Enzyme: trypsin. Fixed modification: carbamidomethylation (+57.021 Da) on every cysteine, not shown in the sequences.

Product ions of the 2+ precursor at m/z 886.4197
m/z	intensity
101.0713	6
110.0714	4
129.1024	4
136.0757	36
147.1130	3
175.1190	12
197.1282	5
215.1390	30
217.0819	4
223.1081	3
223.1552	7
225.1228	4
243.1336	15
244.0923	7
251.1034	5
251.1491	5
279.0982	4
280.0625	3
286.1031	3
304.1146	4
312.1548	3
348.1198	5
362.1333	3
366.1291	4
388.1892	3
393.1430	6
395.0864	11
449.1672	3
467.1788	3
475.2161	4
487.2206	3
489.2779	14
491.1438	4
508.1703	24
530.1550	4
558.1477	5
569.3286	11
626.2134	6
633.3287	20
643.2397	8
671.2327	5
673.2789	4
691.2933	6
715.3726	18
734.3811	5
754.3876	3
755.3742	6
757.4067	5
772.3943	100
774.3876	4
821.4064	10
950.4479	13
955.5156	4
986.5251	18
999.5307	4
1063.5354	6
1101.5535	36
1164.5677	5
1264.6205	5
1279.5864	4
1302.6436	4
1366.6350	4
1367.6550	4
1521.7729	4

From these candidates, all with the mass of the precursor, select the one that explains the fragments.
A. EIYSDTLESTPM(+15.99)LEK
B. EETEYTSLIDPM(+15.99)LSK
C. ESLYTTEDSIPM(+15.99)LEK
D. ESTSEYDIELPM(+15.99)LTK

A

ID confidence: very strong
Annotated peaks: 147.11 (y1 +K), 633.33 (y5), 734.38 (y6 +T), 821.41 (y7 +S), 950.45 (y8 +E), 1063.54 (y9 +L), 1164.57 (y10 +T), 1279.59 (y11 +D), 1366.64 (y12 +S), 243.13 (b2 +EI), 129.10 (y1-H2O), 569.33 (y5-CH4SO), 757.41 (y7-CH4SO), 999.53 (y9-CH4SO), 1302.64 (y12-CH4SO), 225.12 (b2-H2O), 388.19 (b3-H2O), 475.22 (b4-H2O), 691.29 (b6-H2O), 215.14 (a2), 286.10 (int. SDT-H2O), 304.11 (int. SDT), 348.12 (int. YSD-H2O), 366.13 (int. YSD), 467.18 (int. YSDT), 487.22 (int. PM(+15.99)LE), 136.08 (Imm-Y)